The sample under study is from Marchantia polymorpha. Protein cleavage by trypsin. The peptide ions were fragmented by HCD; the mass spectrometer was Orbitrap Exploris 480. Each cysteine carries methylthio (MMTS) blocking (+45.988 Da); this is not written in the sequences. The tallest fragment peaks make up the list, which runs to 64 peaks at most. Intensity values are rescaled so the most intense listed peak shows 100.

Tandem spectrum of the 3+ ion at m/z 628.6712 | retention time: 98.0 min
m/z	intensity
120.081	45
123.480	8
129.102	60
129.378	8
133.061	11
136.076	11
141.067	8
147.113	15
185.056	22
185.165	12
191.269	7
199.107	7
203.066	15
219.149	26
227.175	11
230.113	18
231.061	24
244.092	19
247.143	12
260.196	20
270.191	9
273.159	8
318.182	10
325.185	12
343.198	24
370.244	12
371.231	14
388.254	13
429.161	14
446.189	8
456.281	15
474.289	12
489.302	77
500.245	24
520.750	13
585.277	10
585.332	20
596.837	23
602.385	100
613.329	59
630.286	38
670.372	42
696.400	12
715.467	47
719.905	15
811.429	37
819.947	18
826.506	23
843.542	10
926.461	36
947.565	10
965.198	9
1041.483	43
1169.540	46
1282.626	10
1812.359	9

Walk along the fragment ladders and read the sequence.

The precursor ion at m/z 628.6712 carries charge 3+, so its neutral mass is 1882.992 Da.

The y-ion series, read from the C-terminus, with a start of 19.018 (water plus a proton):
y1 147.113: +128.095 = K
y2 260.196: +113.083 = L/I
y3 388.254: +128.058 = Q
y4 489.302: +101.048 = T
y5 602.385: +113.083 = L/I
y6 715.467: +113.082 = L/I
From the last y ion up to MH+: 1168.53 = an unassigned stretch

b series, read from the N-terminus, starting from a proton (1.007):
b2 231.061: +230.054 = a mass that would fit D + D
b4 500.245: +269.184 = possibly L/I + R
b5 613.329: +113.084 = L/I
b7 811.429: +198.100 = possibly P + T
b8 926.461: +115.032 = D
b9 1041.483: +115.022 = D
b10 1169.540: +128.057 = Q
b11 1282.626: +113.086 = L/I

Partial sequence: (230.054 Da)(269.184 Da)L(198.100 Da)DDQLLTQLK. Leu and Ile weigh the same, so both are written L.

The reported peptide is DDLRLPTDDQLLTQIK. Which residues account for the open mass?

230.054 Da is DD, whose residues add up to 230.054.
269.184 Da is LR, whose residues add up to 269.185.
198.100 Da is PT, whose residues add up to 198.100.
The whole peptide comes to 1883.000 Da, against 1882.992 measured.

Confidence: 99%
Peak identities: 129.102: y1-H2O; 147.113: y1; 199.107: internal PT; 203.066: a2; 227.175: internal LL; 230.113: internal TQ; 231.061: b2; 244.092: internal DQ; 260.196: y2; 270.191: internal LR; 325.185: internal LTQ-H2O; 343.198: internal LTQ; 370.244: y3-H2O; 371.231: y3-NH3; 388.254: y3; 429.161: internal PTDD; 456.281: internal QLLT; 489.302: y4; 500.245: b4; 585.277: b10++; 585.332: a5; 602.385: y5; 613.329: b5; 715.467: y6; 811.429: b7; 826.506: y7-NH3; 926.461: b8; 1041.483: b9; 1169.540: b10; 1282.626: b11